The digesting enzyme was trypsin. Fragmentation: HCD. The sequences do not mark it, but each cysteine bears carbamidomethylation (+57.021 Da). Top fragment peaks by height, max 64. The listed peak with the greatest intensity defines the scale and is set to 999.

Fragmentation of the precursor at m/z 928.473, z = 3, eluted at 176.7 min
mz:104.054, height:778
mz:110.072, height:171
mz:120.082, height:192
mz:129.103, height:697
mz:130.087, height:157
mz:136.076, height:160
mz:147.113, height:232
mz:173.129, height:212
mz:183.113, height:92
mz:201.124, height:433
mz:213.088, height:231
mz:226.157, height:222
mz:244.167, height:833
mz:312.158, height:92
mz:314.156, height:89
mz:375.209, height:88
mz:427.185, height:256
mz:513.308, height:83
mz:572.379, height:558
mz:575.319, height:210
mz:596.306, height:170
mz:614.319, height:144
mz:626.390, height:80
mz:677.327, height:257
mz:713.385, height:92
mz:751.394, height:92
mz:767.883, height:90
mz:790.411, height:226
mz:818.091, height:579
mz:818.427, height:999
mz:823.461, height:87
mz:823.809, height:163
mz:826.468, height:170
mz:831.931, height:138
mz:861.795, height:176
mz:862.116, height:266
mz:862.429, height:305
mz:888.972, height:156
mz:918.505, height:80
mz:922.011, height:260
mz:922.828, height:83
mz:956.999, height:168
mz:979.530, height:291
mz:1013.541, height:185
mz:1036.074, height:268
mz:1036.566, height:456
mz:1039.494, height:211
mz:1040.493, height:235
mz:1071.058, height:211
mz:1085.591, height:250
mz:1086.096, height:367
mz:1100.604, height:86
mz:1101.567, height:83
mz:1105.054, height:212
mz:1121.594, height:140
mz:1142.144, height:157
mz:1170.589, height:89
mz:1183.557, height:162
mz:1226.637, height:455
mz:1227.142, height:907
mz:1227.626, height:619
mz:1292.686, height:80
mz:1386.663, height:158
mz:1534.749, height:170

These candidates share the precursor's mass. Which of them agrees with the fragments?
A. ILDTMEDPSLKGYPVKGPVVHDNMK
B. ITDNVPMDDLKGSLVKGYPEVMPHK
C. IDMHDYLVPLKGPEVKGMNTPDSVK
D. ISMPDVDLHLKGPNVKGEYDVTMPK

ISMPDVDLHLKGPNVKGEYDVTMPK, candidate D. Tally of matched b and y ions: 1 for A, 4 for B, 2 for C and 14 for D.

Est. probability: 0.90
Annotation: 104.054 -> immonium M, 110.072 -> immonium H, 129.103 -> y1-H2O, 130.087 -> y1-NH3, 136.076 -> immonium Y, 147.113 -> y1, 173.129 -> a2, 183.113 -> b2-H2O, 201.124 -> b2, 226.157 -> y2-H2O, 244.167 -> y2, 312.158 -> internal PDV, 314.156 -> b3-H2O, 375.209 -> y3, 427.185 -> internal PDVD, 575.319 -> y5, 677.327 -> internal PDVDLH, 767.883 -> y14(2+), 818.091 -> y22(3+), 818.427 -> y22(3+) isotope, 831.931 -> y15(2+), 956.999 -> y17(2+), 1013.541 -> y18(2+), 1039.494 -> y9, 1040.493 -> y9 isotope, 1071.058 -> y19(2+), 1105.054 -> b20(2+), 1226.637 -> y22(2+), 1227.142 -> y22(2+) isotope, 1534.749 -> y14